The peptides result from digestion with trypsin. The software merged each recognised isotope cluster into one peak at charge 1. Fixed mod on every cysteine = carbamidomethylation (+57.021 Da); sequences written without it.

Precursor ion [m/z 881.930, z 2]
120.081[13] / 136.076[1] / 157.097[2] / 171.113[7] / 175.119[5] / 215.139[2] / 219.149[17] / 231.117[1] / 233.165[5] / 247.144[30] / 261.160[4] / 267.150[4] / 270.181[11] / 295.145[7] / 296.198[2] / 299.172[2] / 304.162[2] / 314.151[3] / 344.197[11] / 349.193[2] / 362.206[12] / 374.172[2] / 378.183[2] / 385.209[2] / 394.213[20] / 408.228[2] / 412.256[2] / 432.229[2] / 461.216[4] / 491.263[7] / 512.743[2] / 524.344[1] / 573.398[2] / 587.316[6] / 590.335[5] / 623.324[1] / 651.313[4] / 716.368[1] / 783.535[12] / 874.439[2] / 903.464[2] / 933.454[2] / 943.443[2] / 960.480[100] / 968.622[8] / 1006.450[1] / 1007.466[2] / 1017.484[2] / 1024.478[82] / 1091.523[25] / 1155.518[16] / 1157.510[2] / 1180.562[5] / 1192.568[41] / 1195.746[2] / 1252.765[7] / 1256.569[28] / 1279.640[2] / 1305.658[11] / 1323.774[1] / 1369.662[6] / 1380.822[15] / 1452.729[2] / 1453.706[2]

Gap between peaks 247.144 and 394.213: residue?
That is a gap of 147.069, so it matches phenylalanine (F) (residue mass 147.068).

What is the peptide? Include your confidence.
VFFLTMPFESIM(ox)ER
Confidence: high

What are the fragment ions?
960.480: y8-CH4SO, 1024.478: y8, 1192.568: y10-CH4SO, 247.144: b2, 1256.569: y10, 1091.523: y9-CH4SO, 394.213: b3, 219.149: a2, 1155.518: y9, 120.081: imm. F, 362.206: int. FLT, 1305.658: y11-CH4SO, 344.197: int. FLT-H2O, 587.316: y5-CH4SO, 1369.662: y11, 175.119: y1, 590.335: b5-H2O, 651.313: y5, 1452.729: y12-CH4SO, 512.743: y8^2, 408.228: int. FFL, 374.172: int. PFE, 304.162: y2

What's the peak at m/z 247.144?
That peak, m/z 247.144, is b2: the first 2 residues (VF), charge 1+.

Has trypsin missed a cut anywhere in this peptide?
Missed sites: 0.